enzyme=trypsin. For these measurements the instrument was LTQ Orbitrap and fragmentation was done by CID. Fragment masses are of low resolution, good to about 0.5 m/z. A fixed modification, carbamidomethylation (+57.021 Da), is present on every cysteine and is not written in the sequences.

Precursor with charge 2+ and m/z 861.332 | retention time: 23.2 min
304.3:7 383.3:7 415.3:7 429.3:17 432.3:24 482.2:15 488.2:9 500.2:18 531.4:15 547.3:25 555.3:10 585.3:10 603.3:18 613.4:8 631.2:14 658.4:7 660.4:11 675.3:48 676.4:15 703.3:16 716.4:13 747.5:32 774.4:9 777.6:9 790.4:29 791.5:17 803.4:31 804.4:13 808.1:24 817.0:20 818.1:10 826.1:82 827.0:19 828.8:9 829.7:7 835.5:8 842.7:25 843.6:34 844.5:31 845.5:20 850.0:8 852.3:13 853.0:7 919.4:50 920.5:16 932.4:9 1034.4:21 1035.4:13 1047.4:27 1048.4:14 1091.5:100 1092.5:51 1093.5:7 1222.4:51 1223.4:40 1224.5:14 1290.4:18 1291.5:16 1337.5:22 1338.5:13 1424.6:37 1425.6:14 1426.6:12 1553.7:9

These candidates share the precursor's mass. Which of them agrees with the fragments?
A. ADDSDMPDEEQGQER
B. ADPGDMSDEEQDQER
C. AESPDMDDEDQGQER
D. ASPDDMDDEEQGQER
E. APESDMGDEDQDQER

E, peptide APESDMGDEDQDQER. b and y ions with a match: 4 for A, 9 for B, 10 for C, 5 for D and 20 for E.

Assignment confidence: 99%
Matched peaks: y9 = 1091.5, y14^2 = 826.1, y10 = 1222.4, y9+i = 1092.5, y7 = 919.4, y5 = 675.3, y10+i = 1223.4, y12 = 1424.6, b8 = 803.4, y6 = 790.4, b10 = 1047.4, y4 = 547.3, y3 = 432.3, y11 = 1337.5, y8 = 1034.4, y14-18^2 = 817.0, b5 = 500.2, a6 = 603.3, b12 = 1290.4, y6+i = 791.5, y7+i = 920.5, b12+i = 1291.5, y5+i = 676.4, b5-18 = 482.2, b6 = 631.2, y12+i = 1425.6, b10+i = 1048.4, y11+i = 1338.5, y8+i = 1035.4, p-18^2 = 852.3, b8+i = 804.4, y13 = 1553.7, y13^2 = 777.6, b9 = 932.4, b6-18 = 613.4, y3-17 = 415.3, y5-17 = 658.4, y2 = 304.3